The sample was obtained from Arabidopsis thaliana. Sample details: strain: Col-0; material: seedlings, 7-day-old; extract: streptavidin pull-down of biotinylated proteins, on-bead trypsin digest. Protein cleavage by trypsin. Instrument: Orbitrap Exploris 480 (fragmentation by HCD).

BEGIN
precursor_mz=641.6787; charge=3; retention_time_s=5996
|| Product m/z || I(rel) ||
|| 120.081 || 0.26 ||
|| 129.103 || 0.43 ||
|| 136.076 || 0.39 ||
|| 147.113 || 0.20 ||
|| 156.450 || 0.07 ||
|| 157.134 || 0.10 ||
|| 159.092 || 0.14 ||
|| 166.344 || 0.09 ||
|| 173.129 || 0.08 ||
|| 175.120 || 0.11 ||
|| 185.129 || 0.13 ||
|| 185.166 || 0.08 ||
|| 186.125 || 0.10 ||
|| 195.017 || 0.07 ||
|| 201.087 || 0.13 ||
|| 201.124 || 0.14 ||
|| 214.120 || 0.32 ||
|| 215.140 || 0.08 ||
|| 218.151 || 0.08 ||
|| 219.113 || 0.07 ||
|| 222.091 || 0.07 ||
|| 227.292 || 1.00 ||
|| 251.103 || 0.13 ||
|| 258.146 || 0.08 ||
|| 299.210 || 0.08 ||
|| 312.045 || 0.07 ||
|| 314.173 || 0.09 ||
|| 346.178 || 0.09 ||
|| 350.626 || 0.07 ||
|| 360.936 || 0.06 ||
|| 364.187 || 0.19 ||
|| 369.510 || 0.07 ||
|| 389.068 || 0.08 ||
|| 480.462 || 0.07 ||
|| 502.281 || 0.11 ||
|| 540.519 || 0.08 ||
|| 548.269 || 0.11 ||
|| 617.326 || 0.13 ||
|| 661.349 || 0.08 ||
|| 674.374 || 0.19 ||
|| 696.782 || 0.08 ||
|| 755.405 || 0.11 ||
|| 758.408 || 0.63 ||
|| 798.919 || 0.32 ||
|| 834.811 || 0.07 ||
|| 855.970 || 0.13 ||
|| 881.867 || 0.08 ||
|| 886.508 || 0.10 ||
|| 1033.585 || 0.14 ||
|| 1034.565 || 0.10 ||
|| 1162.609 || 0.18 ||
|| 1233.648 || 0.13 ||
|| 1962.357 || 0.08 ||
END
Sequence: GGVLSYLAEFKPLGDTQK
Assignment confidence: 99%
Mods: none
Molecular formula: C88H139N21O27
Error: -0.3 ppm
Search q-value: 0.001
Precursor neutral mass: 1922.014 Da
Residues whose order the peaks leave open: G1-V3, Y6-L7, G14-Q17
Ions assigned: 758.41 y7 | 129.10 y1-H2O | 136.08 immonium Y | 214.12 b3 | 798.92 y14++ | 120.08 immonium F | 147.11 y1 | 364.19 int. LSY | 1162.61 y10 | 1033.59 y9 | 201.12 int. LS | 617.33 y11++ | 1233.65 y11 | 185.13 int. LA | 201.09 int. AE | 251.10 int. SY | 755.41 y13++ | 548.27 y5 | 186.13 a3 | 886.51 y8 | 157.13 int. LA-CO | 346.18 int. LSY-H2O | 314.17 int. LAE | 661.35 y6 | 258.15 y2-NH3 | 173.13 int. LS-CO